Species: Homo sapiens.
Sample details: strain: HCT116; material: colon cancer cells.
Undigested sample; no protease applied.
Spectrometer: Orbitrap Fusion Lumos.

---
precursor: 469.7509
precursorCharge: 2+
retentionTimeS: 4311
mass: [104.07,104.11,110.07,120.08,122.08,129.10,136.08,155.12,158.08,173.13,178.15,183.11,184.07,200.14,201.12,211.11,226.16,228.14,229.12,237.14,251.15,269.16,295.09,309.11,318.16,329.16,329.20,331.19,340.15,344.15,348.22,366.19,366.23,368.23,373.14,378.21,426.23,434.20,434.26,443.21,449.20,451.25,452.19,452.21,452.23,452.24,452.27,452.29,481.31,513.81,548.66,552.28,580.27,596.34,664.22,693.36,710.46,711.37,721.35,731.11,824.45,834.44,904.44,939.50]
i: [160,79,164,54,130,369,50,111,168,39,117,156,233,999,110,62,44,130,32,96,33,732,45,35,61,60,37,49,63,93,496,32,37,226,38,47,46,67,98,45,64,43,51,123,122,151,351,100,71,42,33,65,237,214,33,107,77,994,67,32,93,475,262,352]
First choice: NLDDIVHI
How sure: very high
Could also be: none
Chemical formula: C41H67N11O14
Calculated mass: 937.4869 Da
Error: +0.4 ppm
Explained intensity: 40%
Bonds covered: 6 of 7
Protein match: Nuclear pore complex protein Nup98-Nup96 (NUP98, P52948)
Order not shown by the fragments: H7-I8
Annotation:
mz,ion
110.07,immonium H
200.14,a2+
211.11,b2-NH3+
228.14,b2+
251.15,y2-H2O+
269.16,y2+
344.15,LDD internal
368.23,y3+
443.21,DDIV internal
481.31,y4+
596.34,y5+
693.36,y6-H2O+
711.37,y6+
824.45,y7+